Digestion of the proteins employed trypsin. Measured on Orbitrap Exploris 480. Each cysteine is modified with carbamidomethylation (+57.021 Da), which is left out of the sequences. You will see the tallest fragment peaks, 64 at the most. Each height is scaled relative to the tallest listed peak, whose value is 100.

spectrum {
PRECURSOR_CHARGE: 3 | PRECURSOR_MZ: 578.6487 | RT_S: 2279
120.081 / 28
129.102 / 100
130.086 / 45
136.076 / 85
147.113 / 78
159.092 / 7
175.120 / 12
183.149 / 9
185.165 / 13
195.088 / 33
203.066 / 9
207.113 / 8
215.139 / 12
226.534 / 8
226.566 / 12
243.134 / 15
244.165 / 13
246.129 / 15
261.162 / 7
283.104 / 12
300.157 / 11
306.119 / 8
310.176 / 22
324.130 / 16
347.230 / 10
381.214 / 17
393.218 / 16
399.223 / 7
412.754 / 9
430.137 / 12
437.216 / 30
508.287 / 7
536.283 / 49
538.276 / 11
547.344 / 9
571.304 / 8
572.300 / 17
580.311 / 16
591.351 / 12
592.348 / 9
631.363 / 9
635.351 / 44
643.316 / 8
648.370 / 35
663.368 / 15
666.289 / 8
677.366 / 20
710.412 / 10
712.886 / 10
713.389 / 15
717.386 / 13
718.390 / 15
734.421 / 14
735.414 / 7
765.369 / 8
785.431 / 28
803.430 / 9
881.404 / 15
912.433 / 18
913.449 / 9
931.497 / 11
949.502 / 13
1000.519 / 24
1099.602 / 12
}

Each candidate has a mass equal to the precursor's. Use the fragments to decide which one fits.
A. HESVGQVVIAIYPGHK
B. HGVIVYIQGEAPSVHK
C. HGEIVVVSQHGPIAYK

C, namely HGEIVVVSQHGPIAYK. Ion matches (b and y): 5 for A, 2 for B and 19 for C.

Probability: 0.99
Peak identities:
129.102  y1-H2O
130.086  y1-NH3
136.076  Y immonium
147.113  y1
195.088  b2
215.139  internal EI-CO
243.134  internal EI
300.157  internal GEI
306.119  b3-H2O
310.176  y2
324.130  b3
381.214  y3
393.218  y7^2
399.223  internal GEIV
437.216  b4
508.287  a5
536.283  b5
572.300  b11^2
591.351  y5
635.351  b6
648.370  y6
677.366  b13^2
712.886  b14^2
713.389  b14^2 M+1
734.421  b7
785.431  y7
931.497  b9-H2O
949.502  b9
1000.519  y9
1099.602  y10